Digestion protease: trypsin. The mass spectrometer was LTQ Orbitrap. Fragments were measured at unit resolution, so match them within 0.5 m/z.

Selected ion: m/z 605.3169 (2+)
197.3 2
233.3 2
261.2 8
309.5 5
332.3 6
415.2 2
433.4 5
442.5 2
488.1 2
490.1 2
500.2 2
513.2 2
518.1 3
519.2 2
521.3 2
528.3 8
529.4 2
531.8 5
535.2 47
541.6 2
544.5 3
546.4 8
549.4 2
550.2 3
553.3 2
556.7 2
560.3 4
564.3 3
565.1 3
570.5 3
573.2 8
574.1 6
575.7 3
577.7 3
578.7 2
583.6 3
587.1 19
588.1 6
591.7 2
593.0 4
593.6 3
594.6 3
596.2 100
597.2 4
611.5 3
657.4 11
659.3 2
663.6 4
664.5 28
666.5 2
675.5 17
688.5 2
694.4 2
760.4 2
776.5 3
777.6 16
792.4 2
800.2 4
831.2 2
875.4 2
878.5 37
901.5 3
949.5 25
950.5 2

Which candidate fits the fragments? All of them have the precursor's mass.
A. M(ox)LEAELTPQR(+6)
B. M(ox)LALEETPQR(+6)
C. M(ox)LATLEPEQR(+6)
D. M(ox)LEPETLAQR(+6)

Choice C (M(ox)LATLEPEQR(+6)).

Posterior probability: 99%
Peak annotations: 309.5 is y(2) | 535.2 is y(4) | 664.5 is y(5) | 777.6 is y(6) | 878.5 is y(7) | 949.5 is y(8) | 261.2 is b(2) | 332.3 is b(3) | 433.4 is b(4) | 546.4 is b(5) | 675.5 is b(6) | 901.5 is b(8) | 415.2 is b(4)-H2O | 528.3 is b(5)-H2O | 657.4 is b(6)-H2O | 596.2 is parent-H2O^2 | 529.4 is b(5)-H2O M+1 | 950.5 is y(8) M+1